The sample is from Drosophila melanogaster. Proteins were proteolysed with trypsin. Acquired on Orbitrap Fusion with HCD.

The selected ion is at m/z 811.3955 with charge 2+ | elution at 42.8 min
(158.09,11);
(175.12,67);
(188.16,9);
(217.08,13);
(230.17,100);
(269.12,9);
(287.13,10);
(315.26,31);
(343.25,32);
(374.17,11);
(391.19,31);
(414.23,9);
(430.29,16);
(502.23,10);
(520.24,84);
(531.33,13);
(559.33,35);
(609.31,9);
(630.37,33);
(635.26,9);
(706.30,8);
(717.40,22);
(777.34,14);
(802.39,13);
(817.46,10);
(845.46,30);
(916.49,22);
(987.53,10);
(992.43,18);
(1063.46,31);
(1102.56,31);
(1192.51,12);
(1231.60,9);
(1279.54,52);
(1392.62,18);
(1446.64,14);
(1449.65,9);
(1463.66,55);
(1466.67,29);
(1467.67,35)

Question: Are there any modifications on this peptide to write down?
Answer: Yes, it carries a TMT 6/10/11-plex tag on the N-terminus.

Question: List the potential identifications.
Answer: [TMT6plex]-LSEASQAADESER
Certainty: 0.99

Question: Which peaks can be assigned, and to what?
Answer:
158.09 → y1-NH3
175.12 → y1
217.08 → SE internal
230.17 → cleaved tag
287.13 → y2-NH3
315.26 → a1
343.25 → b1
374.17 → y3-NH3
391.19 → y3
430.29 → b2
502.23 → y4-H2O
520.24 → y4
531.33 → a3
559.33 → b3
630.37 → b4
635.26 → y5
706.30 → y6
717.40 → b5
777.34 → y7
802.39 → precursor-H2O^2+
817.46 → a6
845.46 → b6
916.49 → b7
987.53 → b8
992.43 → y9
1063.46 → y10
1102.56 → b9
1192.51 → y11
1231.60 → b10
1279.54 → y12

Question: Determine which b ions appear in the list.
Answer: b1, b2, b3, b4, b5, b6, b7, b8, b9 and b10.

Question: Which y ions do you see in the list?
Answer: y1, y3, y4, y5, y6, y7, y9, y10, y11 and y12.

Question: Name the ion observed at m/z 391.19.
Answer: m/z 391.19 = y3; the last 3 residues (SER), charge 1+.